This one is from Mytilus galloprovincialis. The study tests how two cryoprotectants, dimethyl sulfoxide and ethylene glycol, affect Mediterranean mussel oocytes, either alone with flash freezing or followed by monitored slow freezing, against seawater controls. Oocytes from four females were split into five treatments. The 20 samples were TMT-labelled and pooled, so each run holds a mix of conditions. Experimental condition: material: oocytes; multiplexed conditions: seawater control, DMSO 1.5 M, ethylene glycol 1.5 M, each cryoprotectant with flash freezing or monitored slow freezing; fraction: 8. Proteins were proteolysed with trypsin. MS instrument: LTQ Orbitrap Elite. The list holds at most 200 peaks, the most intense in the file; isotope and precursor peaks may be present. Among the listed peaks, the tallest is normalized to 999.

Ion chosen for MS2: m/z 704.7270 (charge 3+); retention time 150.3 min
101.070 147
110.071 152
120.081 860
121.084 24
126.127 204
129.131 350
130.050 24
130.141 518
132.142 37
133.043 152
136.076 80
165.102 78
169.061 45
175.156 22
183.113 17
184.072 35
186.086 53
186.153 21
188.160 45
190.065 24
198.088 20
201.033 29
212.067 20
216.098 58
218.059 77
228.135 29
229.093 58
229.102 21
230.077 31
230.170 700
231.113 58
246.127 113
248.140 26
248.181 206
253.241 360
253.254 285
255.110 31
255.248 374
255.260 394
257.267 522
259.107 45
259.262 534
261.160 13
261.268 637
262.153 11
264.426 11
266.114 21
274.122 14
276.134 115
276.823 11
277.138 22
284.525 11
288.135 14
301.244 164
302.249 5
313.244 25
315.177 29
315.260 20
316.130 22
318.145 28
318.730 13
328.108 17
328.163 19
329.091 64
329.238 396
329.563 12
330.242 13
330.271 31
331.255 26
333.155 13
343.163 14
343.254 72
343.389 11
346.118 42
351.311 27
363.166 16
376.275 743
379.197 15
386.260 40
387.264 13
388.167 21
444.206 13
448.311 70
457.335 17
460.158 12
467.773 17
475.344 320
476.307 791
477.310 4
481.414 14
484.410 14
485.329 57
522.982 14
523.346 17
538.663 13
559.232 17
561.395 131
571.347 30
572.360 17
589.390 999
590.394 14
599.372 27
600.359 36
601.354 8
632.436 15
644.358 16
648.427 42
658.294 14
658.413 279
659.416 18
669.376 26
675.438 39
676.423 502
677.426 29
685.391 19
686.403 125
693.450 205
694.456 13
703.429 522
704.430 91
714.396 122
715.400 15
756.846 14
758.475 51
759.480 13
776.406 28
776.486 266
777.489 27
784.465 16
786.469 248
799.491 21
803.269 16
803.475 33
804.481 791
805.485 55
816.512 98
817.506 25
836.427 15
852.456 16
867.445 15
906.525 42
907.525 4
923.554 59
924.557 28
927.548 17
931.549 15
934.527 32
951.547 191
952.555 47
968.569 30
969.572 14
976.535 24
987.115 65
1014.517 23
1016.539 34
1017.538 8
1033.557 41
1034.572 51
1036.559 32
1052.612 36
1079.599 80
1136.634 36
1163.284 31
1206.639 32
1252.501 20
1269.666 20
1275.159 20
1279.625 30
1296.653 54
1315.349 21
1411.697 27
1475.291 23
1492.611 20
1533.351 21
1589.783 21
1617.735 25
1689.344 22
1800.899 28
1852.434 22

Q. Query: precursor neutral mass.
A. Subtract 1.00728 from the m/z and multiply the result by 3: 2111.159 Da.

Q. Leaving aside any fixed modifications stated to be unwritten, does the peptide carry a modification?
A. Yes. Mods: a TMT 6/10/11-plex tag on the N-terminus, carbamidomethylation on C9 and a TMT 6/10/11-plex tag on K14.

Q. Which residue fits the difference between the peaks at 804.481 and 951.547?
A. The residue mass of phenylalanine (F) is 147.068, which matches the gap of 147.066.

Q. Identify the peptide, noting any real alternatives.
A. [+229.1629]-VFLSQFQGC[+57.0215]INNVK[+229.1629]
Confidence: high

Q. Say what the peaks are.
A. 589.390 [b3] | 120.081 [Imm-F] | 804.481 [b5] | 476.307 [b2] | 376.275 [y1] | 230.170 [cleaved tag] | 130.141 [reporter] | 676.423 [b4] | 329.238 [b1] | 129.131 [reporter] | 475.344 [y2] | 658.413 [b4-18] | 776.486 [a5] | 786.469 [b5-18] | 126.127 [reporter] | 951.547 [b6] | 301.244 [a1] | 133.043 [Imm-C(cam)] | 101.070 [Imm-Q] | 561.395 [a3] | 686.403 [y4-17] | 276.134 [internal QF] | 246.127 [internal C[+57.0215]I-28] | 816.512 [y5] | 1079.599 [b7] | 218.059 [internal GC[+57.0215]] | 448.311 [a2] | 923.554 [a6] | 216.098 [internal SQ] | 229.093 [internal NN] | 805.485 [b5 isotope] | 1296.653 [b9] | 186.086 [internal QG] | 952.555 [b6 isotope] | 648.427 [a4] | 346.118 [internal QGC[+57.0215]] | 1033.557 [y7] | 1136.634 [b8] | 1016.539 [y7-17] | 934.527 [b6-17] | 1279.625 [b9-17] | 228.135 [internal IN] | 677.426 [b4 isotope] | 924.557 [a6 isotope] | 777.489 [a5 isotope] | 248.140 [internal QF-28] | 976.535 [y6] | 121.084 [Imm-F isotope] | 190.065 [internal GC[+57.0215]-28] | 277.138 [internal QF isotope] | 388.167 [internal C[+57.0215]IN] | 799.491 [y5-17] | 198.088 [internal SQ-18] | 328.163 [internal NNV] | 659.416 [b4-18 isotope] | 457.335 [y2-18] | 572.360 [y3-17] | 363.166 [internal SQF] | 590.394 [b3 isotope] | 274.122 [internal C[+57.0215]I] | 330.242 [b1 isotope] | 261.160 [internal FL] | 333.155 [internal FQG] | 1017.538 [y7-17 isotope] | 302.249 [a1 isotope] | 477.310 [b2 isotope]

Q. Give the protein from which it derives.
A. Methylglutaconyl-CoA hydratase (MGAL_10B024275, A0A8B6HEG1), residues 70 to 83 (not unique: other genes encoding it, 1).